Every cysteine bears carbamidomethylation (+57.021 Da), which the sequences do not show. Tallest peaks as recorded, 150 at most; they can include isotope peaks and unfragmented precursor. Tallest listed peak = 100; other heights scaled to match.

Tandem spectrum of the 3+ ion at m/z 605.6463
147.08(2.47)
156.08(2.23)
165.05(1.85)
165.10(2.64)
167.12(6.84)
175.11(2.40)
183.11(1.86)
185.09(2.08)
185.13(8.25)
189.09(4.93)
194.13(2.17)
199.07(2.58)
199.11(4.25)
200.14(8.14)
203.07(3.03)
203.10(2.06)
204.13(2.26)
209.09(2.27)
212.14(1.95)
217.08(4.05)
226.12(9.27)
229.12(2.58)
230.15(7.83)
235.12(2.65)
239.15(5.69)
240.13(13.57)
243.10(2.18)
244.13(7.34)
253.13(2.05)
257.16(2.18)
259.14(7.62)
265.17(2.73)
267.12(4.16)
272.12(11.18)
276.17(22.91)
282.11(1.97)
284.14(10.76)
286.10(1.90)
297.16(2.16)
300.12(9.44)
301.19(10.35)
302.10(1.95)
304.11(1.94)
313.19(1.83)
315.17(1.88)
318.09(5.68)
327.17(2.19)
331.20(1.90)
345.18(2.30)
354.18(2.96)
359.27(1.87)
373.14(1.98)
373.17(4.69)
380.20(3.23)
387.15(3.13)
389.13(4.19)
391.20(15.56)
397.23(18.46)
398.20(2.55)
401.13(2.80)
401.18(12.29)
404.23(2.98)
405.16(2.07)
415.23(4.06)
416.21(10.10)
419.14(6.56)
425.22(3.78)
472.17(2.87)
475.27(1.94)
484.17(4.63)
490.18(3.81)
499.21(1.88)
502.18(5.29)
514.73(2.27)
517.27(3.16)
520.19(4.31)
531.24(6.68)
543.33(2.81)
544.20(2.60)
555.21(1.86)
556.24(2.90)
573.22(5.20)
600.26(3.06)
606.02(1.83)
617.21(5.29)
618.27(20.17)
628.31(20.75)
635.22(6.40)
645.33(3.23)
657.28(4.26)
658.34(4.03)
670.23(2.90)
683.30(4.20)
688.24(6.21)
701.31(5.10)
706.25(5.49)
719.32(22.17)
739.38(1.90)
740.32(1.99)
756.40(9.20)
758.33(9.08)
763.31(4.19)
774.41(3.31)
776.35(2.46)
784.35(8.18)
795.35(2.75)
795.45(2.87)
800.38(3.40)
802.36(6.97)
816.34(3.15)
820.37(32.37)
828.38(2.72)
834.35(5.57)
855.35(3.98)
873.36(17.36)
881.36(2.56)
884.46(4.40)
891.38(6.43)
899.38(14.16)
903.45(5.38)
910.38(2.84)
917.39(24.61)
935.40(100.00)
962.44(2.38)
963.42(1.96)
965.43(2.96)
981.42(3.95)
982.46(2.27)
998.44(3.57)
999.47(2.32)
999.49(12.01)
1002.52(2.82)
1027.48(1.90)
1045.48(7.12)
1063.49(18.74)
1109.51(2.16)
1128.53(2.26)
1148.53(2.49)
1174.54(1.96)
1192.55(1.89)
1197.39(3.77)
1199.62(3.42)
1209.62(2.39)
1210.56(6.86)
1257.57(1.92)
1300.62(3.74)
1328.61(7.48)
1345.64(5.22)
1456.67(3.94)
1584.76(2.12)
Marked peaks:
| m/z | ion |
|---|---|
| 359.27 | y3 |
| 401.18 | b3 |
| 628.31 | b5 |
| 658.34 | y11^2 |
| 739.38 | b6-17 |
| 756.40 | b6 |
| 884.46 | b7 |
| 982.46 | b8-17 |
| 999.49 | b8 |
| 1128.53 | b9 |
| 1257.57 | b10 |
| 1300.62 | a11 |
| 1328.61 | b11 |
| 1456.67 | b12 |
| 1584.76 | b13 |
Putative IDs: {"REDVQKQDEEAQKVL": "90%"}
Elemental formula: C75H127N23O29; Error: +0.0 ppm; Intensity explained: 10%; Bonds covered: 11 of 14; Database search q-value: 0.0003; Protein: Mitochondrial proton/calcium exchanger protein (letm-1, Q9XVM0); Residues: 61-75; Organism: Caenorhabditis elegans; Precursor neutral mass: 1813.917 Da; Residues whose order the peaks leave open: R1-D3, V14-L15

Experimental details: Source species: Caenorhabditis elegans. The sample: strain: syp-4::ha(ie29); gfp::cosa-1(meIs8); genotype: HA-tagged SYP-4, GFP-tagged COSA-1; material: meiotic nuclei from germline; time: young adult (48 hours after L1); medium: peptone-enriched nematode growth medium with E. coli OP50; treatment: bait: anti-HA antibody (SYP-4::HA); extract: anti-HA immunoprecipitation, in-gel digestion. Digestion: chymotrypsin.